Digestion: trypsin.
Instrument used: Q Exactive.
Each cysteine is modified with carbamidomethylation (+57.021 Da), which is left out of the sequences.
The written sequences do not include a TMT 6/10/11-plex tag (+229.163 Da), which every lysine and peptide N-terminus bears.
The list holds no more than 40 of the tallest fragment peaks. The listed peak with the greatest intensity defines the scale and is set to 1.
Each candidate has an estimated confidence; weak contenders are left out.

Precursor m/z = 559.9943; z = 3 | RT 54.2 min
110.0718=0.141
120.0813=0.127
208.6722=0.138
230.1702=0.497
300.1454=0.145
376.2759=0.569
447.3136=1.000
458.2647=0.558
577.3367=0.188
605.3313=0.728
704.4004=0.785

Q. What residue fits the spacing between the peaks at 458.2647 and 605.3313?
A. A gap of 147.0666 fits phenylalanine (F), residue mass 147.0684.

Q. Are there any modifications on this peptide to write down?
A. Negative.

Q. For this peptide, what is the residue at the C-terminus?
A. K, that is, lysine.

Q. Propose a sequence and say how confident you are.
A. PMFVVNTNVAK
Conf.: very high, 99%

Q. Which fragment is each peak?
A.
- 376.2759: y1 +K
- 447.3136: y2 +A
- 458.2647: b2 +PM
- 605.3313: b3 +F
- 704.4004: b4 +V
- 577.3367: a3
- 120.0813: Imm-F
- 230.1702: tag ion

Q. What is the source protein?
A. Macrophage migration inhibitory factor (mif, Q0ZBR7), residues 2 to 12.